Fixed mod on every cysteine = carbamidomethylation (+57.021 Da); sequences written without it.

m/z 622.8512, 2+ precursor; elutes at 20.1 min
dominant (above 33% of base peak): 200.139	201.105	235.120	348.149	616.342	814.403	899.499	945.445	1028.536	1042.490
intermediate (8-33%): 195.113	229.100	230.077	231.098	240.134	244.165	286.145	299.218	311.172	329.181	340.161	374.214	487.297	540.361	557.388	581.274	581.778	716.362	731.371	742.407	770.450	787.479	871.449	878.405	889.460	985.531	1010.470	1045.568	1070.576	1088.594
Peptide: AKEETELLRR
Confidence: firm, 99%
PTMs: none | Monoisotopic mass: 1243.6884 Da | Cleavages seen: 5 of 9 | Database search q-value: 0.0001 | Protein: Uncharacterized protein (LMXM_18_1360, E9ARS0) | Protein positions: 794-803 | Species: Leishmania mexicana
Peak labels: y4 = 557.388, y6 = 787.479, y8 = 1045.568, b2 = 200.139, b3 = 329.181, b9 = 1070.576, y4-NH3 = 540.361, y6-NH3 = 770.450, y7-NH3 = 899.499, y8-NH3 = 1028.536, b3-H2O = 311.172

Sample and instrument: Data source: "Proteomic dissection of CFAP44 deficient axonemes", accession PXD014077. Sample species: Leishmania mexicana MHOM/GT/2001/U1103. The protein sample was treated with trypsin for digestion. The fragmentation method was HCD, and the measurements were made on Q Exactive.